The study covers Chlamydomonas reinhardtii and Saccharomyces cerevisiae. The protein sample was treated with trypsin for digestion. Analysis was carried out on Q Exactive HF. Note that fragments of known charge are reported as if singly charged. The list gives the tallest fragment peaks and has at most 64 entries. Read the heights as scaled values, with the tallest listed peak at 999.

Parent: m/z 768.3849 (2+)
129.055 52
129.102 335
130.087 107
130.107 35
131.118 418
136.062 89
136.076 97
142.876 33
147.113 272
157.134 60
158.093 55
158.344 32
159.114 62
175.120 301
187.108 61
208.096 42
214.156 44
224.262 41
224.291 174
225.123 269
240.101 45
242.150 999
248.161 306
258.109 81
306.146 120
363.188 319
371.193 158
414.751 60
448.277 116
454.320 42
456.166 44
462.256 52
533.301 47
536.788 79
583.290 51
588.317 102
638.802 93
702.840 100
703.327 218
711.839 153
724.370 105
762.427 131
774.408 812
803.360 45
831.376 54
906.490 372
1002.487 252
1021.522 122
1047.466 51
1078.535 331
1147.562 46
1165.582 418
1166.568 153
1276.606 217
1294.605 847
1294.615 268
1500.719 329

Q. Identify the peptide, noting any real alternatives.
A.
1. LQESGDGSGKESITK | fairly high, 90%

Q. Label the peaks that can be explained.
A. [(242.150, "b2"), (906.490, "y9"), (129.102, "y1-H2O"), (1078.535, "y11"), (248.161, "y2"), (147.113, "y1"), (225.123, "b2-NH3"), (1294.615, "y13"), (703.327, "y14-NH3++"), (1276.606, "y13-H2O"), (371.193, "b3"), (711.839, "y14++"), (1021.522, "y10"), (448.277, "y4"), (130.087, "y1-NH3"), (702.840, "y14-H2O++"), (638.802, "y13-H2O++"), (258.109, "internal QE"), (583.290, "y12++"), (1147.562, "y12-H2O"), (214.156, "a2"), (130.107, "y1-H2O iso1")]

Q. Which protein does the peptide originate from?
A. rRNA-processing protein UTP23 (UTP23, Q12339, Saccharomyces cerevisiae), residues 179 to 193.